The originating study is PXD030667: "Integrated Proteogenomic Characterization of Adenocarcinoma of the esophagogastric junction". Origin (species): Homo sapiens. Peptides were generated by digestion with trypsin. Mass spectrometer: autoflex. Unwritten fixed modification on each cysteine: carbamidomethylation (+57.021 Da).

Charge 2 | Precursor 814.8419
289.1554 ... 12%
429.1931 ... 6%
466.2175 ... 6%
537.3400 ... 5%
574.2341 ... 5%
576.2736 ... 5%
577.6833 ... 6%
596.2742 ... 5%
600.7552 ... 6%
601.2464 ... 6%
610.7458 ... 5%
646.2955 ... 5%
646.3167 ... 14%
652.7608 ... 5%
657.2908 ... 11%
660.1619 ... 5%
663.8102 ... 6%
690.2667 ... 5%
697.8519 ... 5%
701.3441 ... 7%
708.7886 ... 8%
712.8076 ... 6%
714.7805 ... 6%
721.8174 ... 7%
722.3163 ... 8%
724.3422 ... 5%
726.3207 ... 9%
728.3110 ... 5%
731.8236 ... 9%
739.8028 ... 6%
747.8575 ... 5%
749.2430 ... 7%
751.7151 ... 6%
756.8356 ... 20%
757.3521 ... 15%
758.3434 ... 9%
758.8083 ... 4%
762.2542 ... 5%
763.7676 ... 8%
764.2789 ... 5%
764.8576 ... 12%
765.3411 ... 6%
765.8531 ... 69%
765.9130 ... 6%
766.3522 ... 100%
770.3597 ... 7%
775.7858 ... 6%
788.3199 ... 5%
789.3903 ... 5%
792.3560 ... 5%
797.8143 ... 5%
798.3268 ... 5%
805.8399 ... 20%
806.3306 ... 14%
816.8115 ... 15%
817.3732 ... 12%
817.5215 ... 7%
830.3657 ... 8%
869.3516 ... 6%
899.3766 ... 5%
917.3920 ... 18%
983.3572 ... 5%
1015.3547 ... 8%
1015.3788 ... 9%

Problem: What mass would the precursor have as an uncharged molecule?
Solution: 1627.669 Da, i.e. (m/z − 1.00728) × 2.

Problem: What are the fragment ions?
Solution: 646.3167 -> y5 | 1015.3788 -> y8 | 600.7552 -> y10(2+) | 657.2908 -> y11(2+) | 721.8174 -> y12(2+) | 429.1931 -> b4 | 701.3441 -> b7 | 983.3572 -> b9 | 830.3657 -> y7-98 | 917.3920 -> y8-98 | 712.8076 -> y12-18(2+) | 770.3597 -> b8-98 | 765.8531 -> prec-98(2+) | 805.8399 -> prec-18(2+) | 806.3306 -> prec-17(2+) | 722.3163 -> y12(2+) 13C | 766.3522 -> prec-98(2+) 13C

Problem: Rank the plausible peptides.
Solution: GEELGKSS[Phospho]DLEDNR
Reliability: 0.90
Also possible: GEELGKS[Phospho]SDLEDNR, probability 0.05
The peaks do not settle the modification site.

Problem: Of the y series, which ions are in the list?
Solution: y5, y8, y10, y11 and y12.

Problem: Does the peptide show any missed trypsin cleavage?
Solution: n = 1; after K6.